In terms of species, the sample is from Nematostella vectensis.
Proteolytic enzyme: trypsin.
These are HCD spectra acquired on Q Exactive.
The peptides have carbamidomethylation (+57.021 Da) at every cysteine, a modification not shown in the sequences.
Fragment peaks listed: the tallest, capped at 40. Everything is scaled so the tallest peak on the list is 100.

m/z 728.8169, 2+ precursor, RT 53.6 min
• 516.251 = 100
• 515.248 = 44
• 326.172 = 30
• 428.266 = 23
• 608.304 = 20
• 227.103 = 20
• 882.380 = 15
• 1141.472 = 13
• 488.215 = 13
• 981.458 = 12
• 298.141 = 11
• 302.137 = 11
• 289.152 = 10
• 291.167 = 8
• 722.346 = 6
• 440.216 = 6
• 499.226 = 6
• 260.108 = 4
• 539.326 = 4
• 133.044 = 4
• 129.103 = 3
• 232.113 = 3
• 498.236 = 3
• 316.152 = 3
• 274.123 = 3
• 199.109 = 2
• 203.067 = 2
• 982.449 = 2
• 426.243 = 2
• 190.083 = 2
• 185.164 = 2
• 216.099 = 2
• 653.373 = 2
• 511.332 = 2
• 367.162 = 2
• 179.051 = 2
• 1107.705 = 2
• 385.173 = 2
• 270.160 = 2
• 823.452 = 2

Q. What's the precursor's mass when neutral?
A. 1455.619 Da, found by subtracting 1.00728 from the m/z and multiplying the difference by 2.

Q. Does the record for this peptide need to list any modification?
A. No modification to report.

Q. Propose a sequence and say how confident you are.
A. DSICVCNPGYSGK, secure, 99%

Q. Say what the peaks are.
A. [(291.167, "y3+"), (608.304, "y6+"), (722.346, "y7+"), (882.380, "y8+"), (981.458, "y9+"), (1141.472, "y10+"), (203.067, "b2+"), (316.152, "b3+"), (129.103, "y1-H2O+"), (298.141, "b3-H2O+"), (133.044, "imm. C(cam)")]

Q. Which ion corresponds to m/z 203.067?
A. That's b2+ at m/z 203.067, in other words the first 2 residues (DS), charge 1+.